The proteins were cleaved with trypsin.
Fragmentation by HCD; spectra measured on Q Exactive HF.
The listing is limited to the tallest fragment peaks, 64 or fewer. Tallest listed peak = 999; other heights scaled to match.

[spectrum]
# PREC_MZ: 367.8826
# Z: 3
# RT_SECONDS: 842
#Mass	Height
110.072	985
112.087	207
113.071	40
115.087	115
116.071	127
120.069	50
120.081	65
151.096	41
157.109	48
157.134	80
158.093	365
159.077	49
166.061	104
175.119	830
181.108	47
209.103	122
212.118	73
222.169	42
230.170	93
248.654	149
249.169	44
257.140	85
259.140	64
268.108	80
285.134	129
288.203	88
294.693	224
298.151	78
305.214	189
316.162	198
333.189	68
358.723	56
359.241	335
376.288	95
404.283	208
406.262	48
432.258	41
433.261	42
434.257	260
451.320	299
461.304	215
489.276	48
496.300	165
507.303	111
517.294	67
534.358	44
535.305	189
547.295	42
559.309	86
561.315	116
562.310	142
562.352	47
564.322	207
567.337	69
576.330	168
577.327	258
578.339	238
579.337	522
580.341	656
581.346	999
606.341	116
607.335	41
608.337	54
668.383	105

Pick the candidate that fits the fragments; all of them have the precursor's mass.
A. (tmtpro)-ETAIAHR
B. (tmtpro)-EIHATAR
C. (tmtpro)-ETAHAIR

Answer: C ((tmtpro)-ETAHAIR). How many b and y ions does each candidate match? 8 for A, 3 for B and 10 for C.

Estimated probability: 99%
Ion assignments: 175.119 = y1+, 288.203 = y2+, 359.241 = y3+, 496.300 = y4+, 248.654 = y4++, 567.337 = y5+, 668.383 = y6+, 434.257 = b1+, 535.305 = b2+, 606.341 = b3+, 157.109 = y1-H2O+, 158.093 = y1-NH3+, 517.294 = b2-H2O+, 406.262 = a1+, 110.072 = Imm-H, 112.087 = Imm-R-NH3, 305.214 = tag ion